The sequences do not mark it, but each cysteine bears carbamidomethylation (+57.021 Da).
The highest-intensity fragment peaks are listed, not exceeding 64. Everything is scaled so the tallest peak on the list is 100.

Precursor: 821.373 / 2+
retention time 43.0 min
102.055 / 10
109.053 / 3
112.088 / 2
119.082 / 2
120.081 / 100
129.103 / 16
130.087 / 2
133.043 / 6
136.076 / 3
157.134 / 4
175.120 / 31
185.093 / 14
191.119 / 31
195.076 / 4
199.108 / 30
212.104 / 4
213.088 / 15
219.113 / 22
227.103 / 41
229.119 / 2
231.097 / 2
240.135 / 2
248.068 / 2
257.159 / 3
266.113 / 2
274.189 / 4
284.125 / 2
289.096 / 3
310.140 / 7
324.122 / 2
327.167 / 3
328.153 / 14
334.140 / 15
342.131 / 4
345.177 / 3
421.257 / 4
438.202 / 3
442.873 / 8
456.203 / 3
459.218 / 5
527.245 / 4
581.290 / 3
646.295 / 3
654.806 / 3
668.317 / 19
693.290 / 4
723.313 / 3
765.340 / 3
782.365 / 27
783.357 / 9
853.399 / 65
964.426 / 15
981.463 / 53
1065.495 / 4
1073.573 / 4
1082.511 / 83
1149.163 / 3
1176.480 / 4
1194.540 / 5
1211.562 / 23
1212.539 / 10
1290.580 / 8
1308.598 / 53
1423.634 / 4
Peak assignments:
175.120: y1 +R
274.189: y2 +V
421.257: y3 +F
581.290: y4 +C
668.317: y5 +S
782.365: y6 +N
853.399: y7 +A
981.463: y8 +Q
1082.511: y9 +T
1211.562: y10 +E
1308.598: y11 +P
654.806: y11²⁺
1423.634: y12 +D
219.113: b2 +FA
334.140: b3 +D
257.159: y2-NH3
765.340: y6-NH3
964.426: y8-NH3
1065.495: y9-NH3
1290.580: y11-H2O
646.295: y11-NH3²⁺
191.119: a2
185.093: internal-DP-CO
199.108: internal-PE-CO
213.088: internal-DP
227.103: internal-PE
231.097: internal-ET
284.125: internal-ADP
310.140: internal-PET-H2O
324.122: internal-DPE-H2O
328.153: internal-PET
342.131: internal-DPE
527.245: internal-PETQA
102.055: immonium E
112.088: immonium R-NH3
120.081: immonium F
133.043: immonium C(cam)
Proposed peptides:
* FADPETQANSCFVR	99%
Modified residues: only the fixed ones; Chemical formula: C70H104N20O24S; Calculated monoisotopic mass: 1640.7253 Da; Source protein: GerMN domain-containing protein (FUT82_12800, A0A0B7H1V5); Residues: 82-95; Observed mass: 1640.731 Da; Order taken from the database: F1-A2

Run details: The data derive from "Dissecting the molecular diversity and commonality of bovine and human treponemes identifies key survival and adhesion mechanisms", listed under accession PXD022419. Recorded for this sample: material: cell pellet. The enzyme used for digestion was trypsin. The instrument used was Q Exactive.